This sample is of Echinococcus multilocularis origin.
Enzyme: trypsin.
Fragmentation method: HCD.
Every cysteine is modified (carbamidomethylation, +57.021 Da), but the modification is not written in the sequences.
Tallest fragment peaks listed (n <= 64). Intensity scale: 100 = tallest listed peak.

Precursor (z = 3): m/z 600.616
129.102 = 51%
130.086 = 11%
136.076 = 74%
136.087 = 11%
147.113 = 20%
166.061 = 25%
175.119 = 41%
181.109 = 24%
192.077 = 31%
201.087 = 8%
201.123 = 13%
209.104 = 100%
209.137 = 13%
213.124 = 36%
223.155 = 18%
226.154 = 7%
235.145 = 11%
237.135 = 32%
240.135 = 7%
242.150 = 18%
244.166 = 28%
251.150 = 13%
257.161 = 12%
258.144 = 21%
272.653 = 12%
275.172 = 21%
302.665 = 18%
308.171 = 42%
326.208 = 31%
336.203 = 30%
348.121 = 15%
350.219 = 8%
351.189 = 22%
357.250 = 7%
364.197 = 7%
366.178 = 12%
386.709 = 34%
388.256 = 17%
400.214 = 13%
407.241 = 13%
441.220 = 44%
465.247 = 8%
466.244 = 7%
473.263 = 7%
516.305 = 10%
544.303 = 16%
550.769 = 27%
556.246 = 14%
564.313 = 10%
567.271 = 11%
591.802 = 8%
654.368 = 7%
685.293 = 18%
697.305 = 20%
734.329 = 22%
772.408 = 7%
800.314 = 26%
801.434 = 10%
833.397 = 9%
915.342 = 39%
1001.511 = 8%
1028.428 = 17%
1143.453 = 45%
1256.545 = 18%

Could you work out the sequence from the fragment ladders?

Given a precursor m/z of 600.616 and a charge of 3+, the neutral mass equals 1798.826 Da.

y ladder from the C-terminus, baseline water + proton = 19.018:
y1 175.119: +156.101 = R
y3 441.220: +266.101 = a gap consistent with E + H
y4 556.246: +115.026 = a gap consistent with D
y5 685.293: +129.047 = E
y6 800.314: +115.021 = D
y7 915.342: +115.028 = D
y8 1028.428: +113.086 = L/I
y9 1143.453: +115.025 = D
y10 1256.545: +113.092 = L/I
How far from the last y ion to MH+? 543.29 = a gap that this step does not resolve

Here is the b series, read from the N-terminus and starting from a proton (1.007):
b2 209.104: +208.097 = a gap consistent with A + H
b3 308.171: +99.067 = V
b4 407.241: +99.070 = V
b5 544.303: +137.062 = H
b7 772.408: +228.105 = a gap consistent with D + L/I, or E + V, or M + P, or N + N

Together the steps give (208.097 Da)VVHLDLDDE(115.026 Da)(266.101 Da)R, with each open stretch written as its mass. Each L may be isoleucine.

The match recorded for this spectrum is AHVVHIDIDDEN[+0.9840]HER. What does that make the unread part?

208.097: AH, 208.096 by calculation
115.026: N[+0.9840], 115.027 by calculation
266.101: HE, 266.102 by calculation
Its calculated mass is 1798.823 Da, and the precursor gives 1798.826.

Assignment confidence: confident, 99%
Peak identities: y1 = 175.119, a2 = 181.109, b2 = 209.104, b5++ = 272.653, b3 = 308.171, internal HVV = 336.203, internal VHI = 350.219, internal HID = 366.178, b7++ = 386.709, b4 = 407.241, y3 = 441.220, internal VHID = 465.247, internal HVVH = 473.263, a5 = 516.305, b5 = 544.303, y4 = 556.246, y5 = 685.293, y11++ = 697.305, b7 = 772.408, y6 = 800.314, y7 = 915.342, y8 = 1028.428, y9 = 1143.453, y10 = 1256.545